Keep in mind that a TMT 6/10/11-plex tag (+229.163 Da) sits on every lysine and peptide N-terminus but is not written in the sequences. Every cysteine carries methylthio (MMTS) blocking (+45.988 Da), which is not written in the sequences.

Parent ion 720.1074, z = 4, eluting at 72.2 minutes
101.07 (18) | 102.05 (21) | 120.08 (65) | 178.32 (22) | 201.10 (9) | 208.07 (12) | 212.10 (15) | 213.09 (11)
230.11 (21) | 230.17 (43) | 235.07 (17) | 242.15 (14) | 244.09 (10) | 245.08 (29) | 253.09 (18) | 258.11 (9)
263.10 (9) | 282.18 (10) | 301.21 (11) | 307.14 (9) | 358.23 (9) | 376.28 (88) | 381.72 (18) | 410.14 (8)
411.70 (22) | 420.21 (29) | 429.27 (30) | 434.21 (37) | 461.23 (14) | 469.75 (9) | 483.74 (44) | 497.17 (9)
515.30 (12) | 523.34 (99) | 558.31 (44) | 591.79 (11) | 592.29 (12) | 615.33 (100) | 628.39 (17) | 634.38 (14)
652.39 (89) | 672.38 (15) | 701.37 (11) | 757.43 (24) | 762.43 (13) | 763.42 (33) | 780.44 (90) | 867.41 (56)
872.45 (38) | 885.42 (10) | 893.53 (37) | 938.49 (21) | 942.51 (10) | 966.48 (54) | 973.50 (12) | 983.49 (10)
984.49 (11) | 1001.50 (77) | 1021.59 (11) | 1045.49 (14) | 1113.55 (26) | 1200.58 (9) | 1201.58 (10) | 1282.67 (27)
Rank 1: AGAEGS(-18.01)SNVFSM(+15.99)FDQTQIQEFK (45%) / AGAEGSS(-18.01)NVFSM(+15.99)FDQTQIQEFK (45%)
The peaks do not settle the modification site.
Protein match: Myosin regulatory light chain 11 (Myl11, P97457); Protein positions: 10-31; Species: Mus musculus; Observed mass: 2876.400 Da
Peak assignments (best match):
Imm-Q: 101.07
Imm-E: 102.05
Imm-F: 120.08
internal-QT-H2O: 212.10
internal-QT: 230.11
cleaved tag: 230.17
internal-SM(+15.99): 235.07
internal-QI: 242.15
internal-DQ: 244.09
internal-QE: 258.11
internal-FD: 263.10
b1: 301.21
b2: 358.23
y1: 376.28
y4-H2O 2+: 381.72
internal-M(+15.99)FD: 410.14
b3: 429.27
internal-SM(+15.99)FD: 497.17
y2: 523.34
b4: 558.31
b5: 615.33
y3-H2O: 634.38
y3: 652.39
y4-H2O: 762.43
y4-NH3: 763.42
y4: 780.44
b8-H2O: 867.41
b8: 885.42
y5: 893.53
b9-H2O: 966.48
b9: 984.49
y6: 1021.59
b10-H2O: 1113.55
b11-H2O: 1200.58
b11-H2O isotope: 1201.58

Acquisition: Origin (species): Mus musculus. Sample conditions: strain: C57BL/6J; material: quadriceps muscle; extract: TiO2 phosphopeptide enrichment (acetyl-lysine flow-through); sex: female; mixed groups: young, aged, aged + Corylin, pooled reference. Digestion protease: trypsin. The peptides were measured on Orbitrap Fusion Lumos.